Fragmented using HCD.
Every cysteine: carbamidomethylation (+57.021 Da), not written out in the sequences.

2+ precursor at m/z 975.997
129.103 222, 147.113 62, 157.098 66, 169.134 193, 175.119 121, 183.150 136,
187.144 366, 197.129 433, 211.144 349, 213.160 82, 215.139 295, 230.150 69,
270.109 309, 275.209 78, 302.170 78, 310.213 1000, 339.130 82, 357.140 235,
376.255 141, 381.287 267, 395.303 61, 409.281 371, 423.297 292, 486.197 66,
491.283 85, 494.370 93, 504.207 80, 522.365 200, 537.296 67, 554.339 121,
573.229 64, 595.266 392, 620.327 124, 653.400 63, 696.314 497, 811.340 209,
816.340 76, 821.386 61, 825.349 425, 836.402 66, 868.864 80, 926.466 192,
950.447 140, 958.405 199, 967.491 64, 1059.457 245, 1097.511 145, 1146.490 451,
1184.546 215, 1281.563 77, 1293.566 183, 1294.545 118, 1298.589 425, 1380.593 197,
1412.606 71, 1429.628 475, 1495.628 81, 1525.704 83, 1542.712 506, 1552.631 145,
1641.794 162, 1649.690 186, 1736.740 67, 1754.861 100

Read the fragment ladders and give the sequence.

A neutral mass of 1949.979 Da follows from the precursor at m/z 975.997 with charge 2+.

Take water plus a proton (19.018) as the start and read the y series from the C-terminus:
y1 147.113: +128.095 = K
y2 275.209: +128.096 = K
y3 376.255: +101.046 = T
y4 491.283: +115.028 = D
y5 620.327: +129.044 = E
y7 836.402: +216.075 = a gap consistent with D + T, or E + S
y8 950.447: +114.045 = N
y9 1097.511: +147.064 = F
y10 1184.546: +87.035 = S
y11 1298.589: +114.043 = N
y12 1429.628: +131.039 = M
y13 1542.712: +113.084 = L/I
y14 1641.794: +99.082 = V
y15 1754.861: +113.067 = L/I
From the final y ion to the full peptide (MH+): 196.13 = a gap consistent with P + V

b series read N-terminus first; origin at a proton (1.007):
b2 197.129: +196.122 = a gap consistent with P + V
b3 310.213: +113.084 = L/I
b4 409.281: +99.068 = V
b5 522.365: +113.084 = L/I
b6 653.400: +131.035 = M

So far the sequence reads [196.122 Da]LVLMNSFN[216.075 Da]EDTKK, with masses in place of the unread parts. L = Leu or Ile.

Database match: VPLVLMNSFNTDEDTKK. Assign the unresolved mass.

196.122 Da is VP, whose residues add up to 196.121.
216.075 Da is TD, whose residues add up to 216.075.
Total: 1949.977 Da calculated, 1949.979 Da from the precursor.

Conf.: 0.99
Ion assignments: 129.103 y1-H2O | 147.113 y1 | 169.134 a2 | 183.150 PL-CO internal | 197.129 b2 | 211.144 PL internal | 213.160 LV internal | 230.150 TK internal | 275.209 y2 | 310.213 b3 | 376.255 y3 | 381.287 a4 | 409.281 b4 | 423.297 PLVL internal | 491.283 y4 | 494.370 a5 | 522.365 b5 | 554.339 PLVLM internal | 620.327 y5 | 653.400 b6 | 821.386 y14 2+ | 836.402 y7 | 926.466 y16 2+ | 950.447 y8 | 967.491 prec-NH3 2+ | 1097.511 y9 | 1184.546 y10 | 1281.563 y11-NH3 | 1298.589 y11 | 1412.606 y12-NH3 | 1429.628 y12 | 1542.712 y13 | 1641.794 y14 | 1754.861 y15
Looks chimeric with: TLSPGDSFSTFDTPYCR (2+), giving 175.119 y1 | 215.139 b2 | 302.170 b3 | 595.266 y4 | 696.314 y5 | 811.340 y6 | 958.405 y7 | 1059.457 y8 | 1146.490 y9 | 1293.566 y10 | 1380.593 y11 | 1552.631 y13 | 1649.690 y14